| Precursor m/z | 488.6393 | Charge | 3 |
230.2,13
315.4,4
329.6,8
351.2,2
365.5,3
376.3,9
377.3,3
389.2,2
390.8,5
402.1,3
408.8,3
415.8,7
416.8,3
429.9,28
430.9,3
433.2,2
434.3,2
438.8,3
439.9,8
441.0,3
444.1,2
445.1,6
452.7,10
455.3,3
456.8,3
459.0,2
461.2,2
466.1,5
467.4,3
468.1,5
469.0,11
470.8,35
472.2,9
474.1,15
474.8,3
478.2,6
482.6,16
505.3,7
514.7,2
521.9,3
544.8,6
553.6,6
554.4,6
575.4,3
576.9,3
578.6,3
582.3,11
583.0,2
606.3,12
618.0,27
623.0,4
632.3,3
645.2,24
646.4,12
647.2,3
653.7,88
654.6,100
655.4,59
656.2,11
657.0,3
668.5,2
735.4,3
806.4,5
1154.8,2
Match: [+229.1629]-AK[+229.1629]AETEK[+229.1629], probability 99%
Elemental formula: C56[13C]12H117N12[15N]3O19 | Calculated monoisotopic mass: 1462.8964 Da | Share of listed intensity explained: 16% | Cleavages seen: 6 of 6 | Protein: Treacle protein (TCOF1, Q13428) | Protein positions: 125-131 | Precursor neutral mass: 1462.896 Da
Fragment matches:
| m/z | ion |
|---|---|
| 429.9 | b4++ |
| 482.6 | p-H2O+++ |
| 606.3 | y3 |
| 582.3 | y6++ |
| 376.3 | y1 |
| 329.6 | b2++ |
| 505.3 | y2 |
| 544.8 | b6++ |
| 806.4 | y5 |
| 377.3 | y1 M+1 |
| 735.4 | y4 |

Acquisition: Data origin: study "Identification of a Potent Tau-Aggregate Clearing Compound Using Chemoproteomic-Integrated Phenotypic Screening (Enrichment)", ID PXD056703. Taxon: Homo sapiens. Conditions of this sample: strain: SH-SY5Y; material: cell lysate; extract: streptavidin enrichment of probe-labelled proteins. Proteolysis: trypsin. Spectra from Orbitrap Fusion Lumos, fragmentation method CID. Fragment tolerance: 0.5 m/z.